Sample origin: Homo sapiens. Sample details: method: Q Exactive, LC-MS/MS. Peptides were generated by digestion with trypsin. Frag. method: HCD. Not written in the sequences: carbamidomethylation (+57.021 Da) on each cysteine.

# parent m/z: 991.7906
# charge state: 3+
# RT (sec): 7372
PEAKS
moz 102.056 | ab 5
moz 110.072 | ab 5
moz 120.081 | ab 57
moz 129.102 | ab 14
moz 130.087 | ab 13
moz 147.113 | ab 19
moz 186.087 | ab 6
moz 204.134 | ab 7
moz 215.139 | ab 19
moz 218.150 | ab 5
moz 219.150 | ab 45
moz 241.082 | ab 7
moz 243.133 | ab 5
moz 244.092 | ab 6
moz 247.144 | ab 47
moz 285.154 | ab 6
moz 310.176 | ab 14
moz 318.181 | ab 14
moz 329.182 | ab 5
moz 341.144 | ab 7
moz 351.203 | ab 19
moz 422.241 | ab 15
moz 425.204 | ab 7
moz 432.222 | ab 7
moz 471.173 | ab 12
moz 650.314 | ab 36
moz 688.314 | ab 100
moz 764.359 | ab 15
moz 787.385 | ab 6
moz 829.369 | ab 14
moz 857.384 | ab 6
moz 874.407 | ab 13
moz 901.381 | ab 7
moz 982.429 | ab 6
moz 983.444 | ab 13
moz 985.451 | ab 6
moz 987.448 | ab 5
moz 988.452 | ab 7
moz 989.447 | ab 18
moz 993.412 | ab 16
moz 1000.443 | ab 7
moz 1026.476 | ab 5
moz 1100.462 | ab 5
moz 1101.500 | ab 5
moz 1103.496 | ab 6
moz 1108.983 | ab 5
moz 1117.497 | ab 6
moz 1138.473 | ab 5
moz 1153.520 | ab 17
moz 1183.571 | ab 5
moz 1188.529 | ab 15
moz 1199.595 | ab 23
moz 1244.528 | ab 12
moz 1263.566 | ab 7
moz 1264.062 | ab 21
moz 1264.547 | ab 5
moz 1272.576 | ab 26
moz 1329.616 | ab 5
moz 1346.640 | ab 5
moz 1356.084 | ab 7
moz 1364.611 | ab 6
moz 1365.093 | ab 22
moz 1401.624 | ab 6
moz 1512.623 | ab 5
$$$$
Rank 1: QEEESLGQVTDQVEVNAQN[Deamidated]SVPDEEAK
Confidence: 65%
Other possibilities: QEEESLGQVTDQVEVNAQ[Deamidated]NSVPDEEAK (confidence 20%)
Same sequence; the site is what is uncertain.
Protein's organism: Homo sapiens
Neutral mass: 2972.350 Da
Explained peaks, taking the likeliest candidate: 147.113 is y1 +K; 218.150 is y2 +A; 688.314 is y6; 787.385 is y7 +V; 874.407 is y8 +S; 989.447 is y9 +N[Deamidated]; 1117.497 is y10 +Q; 1188.529 is y11 +A; 1401.624 is y13 +VN; 987.448 is y18++; 901.381 is b8; 1000.443 is b9 +V; 1101.500 is b10 +T; 129.102 is y1-H2O; 130.087 is y1-NH3; 329.182 is y3-H2O; 857.384 is y8-NH3; 1100.462 is y10-NH3; 241.082 is b2-NH3; 982.429 is b9-H2O; 983.444 is b9-NH3; 285.154 is internal-GQV; 471.173 is internal-PDEE; 102.056 is immonium E